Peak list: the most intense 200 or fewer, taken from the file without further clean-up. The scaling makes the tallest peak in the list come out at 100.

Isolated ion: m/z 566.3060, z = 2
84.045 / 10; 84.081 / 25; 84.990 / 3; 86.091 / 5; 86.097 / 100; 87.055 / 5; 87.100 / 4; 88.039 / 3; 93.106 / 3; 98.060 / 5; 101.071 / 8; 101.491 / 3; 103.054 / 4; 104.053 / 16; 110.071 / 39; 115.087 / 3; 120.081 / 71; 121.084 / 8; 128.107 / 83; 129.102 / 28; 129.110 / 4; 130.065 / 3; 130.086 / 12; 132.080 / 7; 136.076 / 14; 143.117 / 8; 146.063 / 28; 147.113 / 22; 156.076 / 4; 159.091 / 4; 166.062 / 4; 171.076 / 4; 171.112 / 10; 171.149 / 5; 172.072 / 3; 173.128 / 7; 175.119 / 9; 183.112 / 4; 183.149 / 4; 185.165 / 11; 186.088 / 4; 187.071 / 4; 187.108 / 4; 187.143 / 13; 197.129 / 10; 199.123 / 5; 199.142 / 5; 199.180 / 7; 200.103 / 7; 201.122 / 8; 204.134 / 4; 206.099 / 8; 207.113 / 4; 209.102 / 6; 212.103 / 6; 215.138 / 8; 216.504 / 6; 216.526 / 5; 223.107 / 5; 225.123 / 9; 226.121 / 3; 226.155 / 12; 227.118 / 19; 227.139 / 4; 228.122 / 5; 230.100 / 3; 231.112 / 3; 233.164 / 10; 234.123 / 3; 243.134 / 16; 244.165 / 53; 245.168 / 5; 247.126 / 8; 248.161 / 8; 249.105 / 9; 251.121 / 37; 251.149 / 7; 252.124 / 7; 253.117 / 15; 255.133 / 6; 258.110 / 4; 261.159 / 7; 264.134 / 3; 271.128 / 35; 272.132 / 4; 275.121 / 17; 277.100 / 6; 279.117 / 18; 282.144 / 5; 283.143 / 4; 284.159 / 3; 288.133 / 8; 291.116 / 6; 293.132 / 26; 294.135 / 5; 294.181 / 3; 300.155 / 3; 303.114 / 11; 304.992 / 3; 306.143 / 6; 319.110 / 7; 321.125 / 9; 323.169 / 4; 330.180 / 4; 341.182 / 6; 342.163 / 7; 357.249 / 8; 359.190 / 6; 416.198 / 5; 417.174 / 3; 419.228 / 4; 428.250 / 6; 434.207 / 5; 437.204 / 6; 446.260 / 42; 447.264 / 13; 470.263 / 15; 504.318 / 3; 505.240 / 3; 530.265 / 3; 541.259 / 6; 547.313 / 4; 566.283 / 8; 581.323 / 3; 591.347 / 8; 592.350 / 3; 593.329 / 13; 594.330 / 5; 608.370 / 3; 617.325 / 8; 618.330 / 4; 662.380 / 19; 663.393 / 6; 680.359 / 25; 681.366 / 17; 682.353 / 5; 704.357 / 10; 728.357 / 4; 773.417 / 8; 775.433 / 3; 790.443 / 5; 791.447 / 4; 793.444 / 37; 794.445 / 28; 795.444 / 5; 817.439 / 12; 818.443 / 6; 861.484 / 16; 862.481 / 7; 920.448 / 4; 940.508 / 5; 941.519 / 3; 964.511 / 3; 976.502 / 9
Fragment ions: 147.113 -> y1 +K, 244.165 -> y2 +P, 357.249 -> y3 +L, 504.318 -> y4 +F, 591.347 -> y5 +S, 662.380 -> y6 +A, 790.443 -> y7 +Q, 861.484 -> y8 +A, 976.502 -> y9 +D, 271.128 -> b2 +[+42.0106]-LD, 342.163 -> b3 +A, 541.259 -> b5 +QA, 129.102 -> y1-H2O, 130.086 -> y1-NH3, 226.155 -> y2-H2O, 227.139 -> y2-NH3, 773.417 -> y7-NH3, 253.117 -> b2-H2O, 128.107 -> a1, 243.134 -> a2, 288.133 -> internal-ASF-H2O, 306.143 -> internal-ASF, 419.228 -> internal-ASFL, 84.045 -> Imm-Q-NH3, 84.081 -> Imm-K-NH3, 86.097 -> Imm-L/I, 88.039 -> Imm-D, 101.071 -> Imm-Q, 120.081 -> Imm-F, 87.100 -> Imm-L/I 13C, 121.084 -> Imm-F 13C, 129.110 -> a1 13C, 245.168 -> y2 13C, 272.132 -> b2 13C, 592.350 -> y5 13C, 791.447 -> y7 13C, 862.481 -> y8 13C
Peptide: [+42.0106]-LDAQASFLPK (80%); something else (20%)
Neutral mass: 1130.597 Da

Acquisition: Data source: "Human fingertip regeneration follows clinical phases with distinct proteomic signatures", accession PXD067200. Sample source (organism): Homo sapiens. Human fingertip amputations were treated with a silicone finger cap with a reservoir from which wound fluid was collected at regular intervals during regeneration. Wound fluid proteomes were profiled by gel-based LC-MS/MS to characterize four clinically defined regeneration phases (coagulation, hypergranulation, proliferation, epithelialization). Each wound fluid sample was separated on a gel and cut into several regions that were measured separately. Protease used: trypsin. Instrument for these spectra: Q Exactive HF.